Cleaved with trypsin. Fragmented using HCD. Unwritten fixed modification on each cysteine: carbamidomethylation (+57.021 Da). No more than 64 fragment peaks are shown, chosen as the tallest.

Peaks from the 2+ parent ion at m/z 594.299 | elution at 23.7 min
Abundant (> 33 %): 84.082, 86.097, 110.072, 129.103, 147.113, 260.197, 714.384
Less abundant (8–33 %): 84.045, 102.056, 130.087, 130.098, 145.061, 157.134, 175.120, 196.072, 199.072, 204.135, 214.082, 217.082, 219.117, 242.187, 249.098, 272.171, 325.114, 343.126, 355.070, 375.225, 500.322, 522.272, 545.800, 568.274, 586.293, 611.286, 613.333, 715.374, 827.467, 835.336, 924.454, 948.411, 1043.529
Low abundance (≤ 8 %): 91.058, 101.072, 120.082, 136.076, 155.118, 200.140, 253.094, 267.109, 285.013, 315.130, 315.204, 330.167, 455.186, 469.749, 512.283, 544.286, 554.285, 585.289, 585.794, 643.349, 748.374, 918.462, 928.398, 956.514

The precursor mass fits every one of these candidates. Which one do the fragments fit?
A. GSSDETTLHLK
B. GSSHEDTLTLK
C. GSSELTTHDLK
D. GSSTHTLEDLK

The peptide is GSSELTTHDLK (C).

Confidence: 0.99
Interpreted peaks: E-H2O immonium (84.05); K-NH3 immonium (84.08); L/I immonium (86.10); E immonium (102.06); H immonium (110.07); y1-H2O (129.10); y1-NH3 (130.09); b2 (145.06); y1 (147.11); b3-H2O (214.08); y2-H2O (242.19); y2 (260.20); SEL internal (330.17); b4-H2O (343.13); y3 (375.23); y8-H2O++ (469.75); y4 (512.28); y9++ (522.27); precursor-H2O++ (585.29); precursor-NH3++ (585.79); y5 (613.33); y6 (714.38); y7 (827.47); b9 (928.40); y8 (956.51); y9 (1043.53)